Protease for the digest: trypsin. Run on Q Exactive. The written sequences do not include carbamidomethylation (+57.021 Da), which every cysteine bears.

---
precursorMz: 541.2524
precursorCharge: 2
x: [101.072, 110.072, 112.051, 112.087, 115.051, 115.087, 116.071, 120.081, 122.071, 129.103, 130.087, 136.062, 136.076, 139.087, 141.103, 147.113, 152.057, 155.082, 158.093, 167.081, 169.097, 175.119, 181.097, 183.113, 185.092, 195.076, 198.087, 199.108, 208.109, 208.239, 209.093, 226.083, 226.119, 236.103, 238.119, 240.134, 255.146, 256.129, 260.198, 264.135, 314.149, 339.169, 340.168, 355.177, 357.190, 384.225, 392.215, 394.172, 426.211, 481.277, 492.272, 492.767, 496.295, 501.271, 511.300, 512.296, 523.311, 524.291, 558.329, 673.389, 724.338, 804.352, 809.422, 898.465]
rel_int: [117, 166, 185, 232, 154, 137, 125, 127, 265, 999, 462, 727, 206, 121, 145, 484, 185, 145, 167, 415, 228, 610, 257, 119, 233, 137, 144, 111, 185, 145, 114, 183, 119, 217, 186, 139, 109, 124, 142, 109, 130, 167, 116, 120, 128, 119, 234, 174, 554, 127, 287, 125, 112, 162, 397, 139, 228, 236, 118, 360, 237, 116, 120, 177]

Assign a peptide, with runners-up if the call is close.
#1 RAES(+79.97)PSNLK (90%)

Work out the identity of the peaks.
129.103 [y1-18]; 426.211 [b4-98]; 147.113 [y1]; 130.087 [y1-17]; 492.272 [prec-98(2+)]; 724.338 [b7-98]; 112.087 [imm. R-17]; 260.198 [y2]; 357.190 [b3]; 558.329 [y5]; 340.168 [b3-17]

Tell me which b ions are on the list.
b3.